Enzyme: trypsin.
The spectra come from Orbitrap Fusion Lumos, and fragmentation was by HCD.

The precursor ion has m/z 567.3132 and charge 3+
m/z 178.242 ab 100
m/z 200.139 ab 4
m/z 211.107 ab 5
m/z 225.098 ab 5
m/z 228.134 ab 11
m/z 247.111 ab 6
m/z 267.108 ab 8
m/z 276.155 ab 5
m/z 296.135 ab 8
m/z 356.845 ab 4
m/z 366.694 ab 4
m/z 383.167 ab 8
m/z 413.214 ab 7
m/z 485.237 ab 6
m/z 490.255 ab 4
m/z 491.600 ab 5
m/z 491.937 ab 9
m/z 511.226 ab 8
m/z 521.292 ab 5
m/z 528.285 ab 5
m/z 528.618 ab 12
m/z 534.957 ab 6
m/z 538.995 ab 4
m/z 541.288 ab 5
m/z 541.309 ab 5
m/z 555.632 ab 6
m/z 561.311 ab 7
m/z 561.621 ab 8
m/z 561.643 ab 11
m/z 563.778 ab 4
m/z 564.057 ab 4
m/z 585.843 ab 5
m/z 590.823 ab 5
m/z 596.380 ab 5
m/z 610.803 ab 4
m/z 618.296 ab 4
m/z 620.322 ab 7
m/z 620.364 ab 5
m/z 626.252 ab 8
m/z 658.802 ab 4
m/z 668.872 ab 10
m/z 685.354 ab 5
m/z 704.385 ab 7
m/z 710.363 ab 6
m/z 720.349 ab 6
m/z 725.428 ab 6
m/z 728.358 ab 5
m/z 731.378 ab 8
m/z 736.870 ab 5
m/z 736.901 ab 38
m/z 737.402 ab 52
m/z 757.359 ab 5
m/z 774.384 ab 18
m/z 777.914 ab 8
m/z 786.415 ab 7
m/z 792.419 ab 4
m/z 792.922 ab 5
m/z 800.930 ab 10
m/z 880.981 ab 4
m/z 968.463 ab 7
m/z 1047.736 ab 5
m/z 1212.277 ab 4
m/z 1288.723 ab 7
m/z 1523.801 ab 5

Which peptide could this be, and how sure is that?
{"VQHRVPEEALKHEK": "99%"}

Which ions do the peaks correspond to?
200.139  a2
211.107  b2-NH3
228.134  b2
276.155  y2
413.214  y3
491.600  y12 3+
521.292  b4
541.309  y4
561.311  p-H2O 3+
561.643  p-H2O 3+ isotope
620.364  b5
725.428  y6
736.901  y12 2+
737.402  y12 2+ isotope
792.419  y13-NH3 2+
792.922  y13-NH3 2+ isotope
800.930  y13 2+